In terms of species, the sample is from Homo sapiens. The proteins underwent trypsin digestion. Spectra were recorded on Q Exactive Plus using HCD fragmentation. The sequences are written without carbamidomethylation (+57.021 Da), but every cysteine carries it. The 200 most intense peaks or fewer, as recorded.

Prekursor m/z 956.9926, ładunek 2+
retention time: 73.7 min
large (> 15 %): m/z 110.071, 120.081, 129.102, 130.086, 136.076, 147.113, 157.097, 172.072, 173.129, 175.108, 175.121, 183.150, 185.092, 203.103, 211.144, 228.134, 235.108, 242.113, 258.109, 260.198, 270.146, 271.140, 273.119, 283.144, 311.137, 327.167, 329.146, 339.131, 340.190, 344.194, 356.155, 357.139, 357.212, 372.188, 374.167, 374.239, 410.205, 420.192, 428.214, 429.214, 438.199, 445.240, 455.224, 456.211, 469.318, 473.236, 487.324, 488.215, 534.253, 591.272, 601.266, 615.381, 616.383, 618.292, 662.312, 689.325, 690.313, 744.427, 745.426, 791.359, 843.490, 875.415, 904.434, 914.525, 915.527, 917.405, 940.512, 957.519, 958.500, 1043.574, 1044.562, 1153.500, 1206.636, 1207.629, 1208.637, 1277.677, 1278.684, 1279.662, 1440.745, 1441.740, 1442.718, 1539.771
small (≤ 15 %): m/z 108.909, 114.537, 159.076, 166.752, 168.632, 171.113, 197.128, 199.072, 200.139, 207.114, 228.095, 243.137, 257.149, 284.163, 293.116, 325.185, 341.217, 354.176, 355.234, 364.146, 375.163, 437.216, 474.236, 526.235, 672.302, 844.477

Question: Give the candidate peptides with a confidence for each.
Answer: TTGNVYAYEAVEQLNIK
How sure: high
Next best: none in contention

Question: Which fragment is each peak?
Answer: 129.102 y(1)-18, 130.086 y(1)-17, 136.076 imm. Y, 147.113 y(1), 159.076 int(TG), 171.113 int(AV), 172.072 int(GN), 175.108 a(2), 185.092 b(2)-18, 200.139 int(LN-28), 203.103 b(2), 207.114 int(YA-28), 228.134 int(LN), 235.108 int(YA), 242.113 b(3)-18, 258.109 int(EQ), 260.198 y(2), 271.140 int(GNV), 273.119 int(TGN), 293.116 int(YE), 341.217 int(LNI), 356.155 b(4)-18, 357.139 b(4)-17, 357.212 y(3)-17, 372.188 int(TGNV), 374.167 b(4), 374.239 y(3), 428.214 int(AVEQ), 429.214 int(AVEQ)+i, 445.240 a(5), 455.224 b(5)-18, 456.211 b(5)-17, 473.236 b(5), 474.236 b(5)+i, 487.324 y(4), 615.381 y(5), 616.383 y(5)+i, 618.292 b(6)-18, 689.325 b(7)-18, 690.313 b(7)-17, 744.427 y(6), 745.426 y(6)+i, 843.490 y(7), 914.525 y(8), 915.527 y(8)+i, 1043.574 y(9), 1206.636 y(10), 1277.677 y(11), 1278.684 y(11)+i, 1440.745 y(12), 1441.740 y(12)+i

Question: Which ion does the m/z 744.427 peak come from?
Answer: What appears at m/z 744.427 is y(6), namely the last 6 residues (EQLNIK), charge 1+.

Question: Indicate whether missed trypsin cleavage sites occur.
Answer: Zero.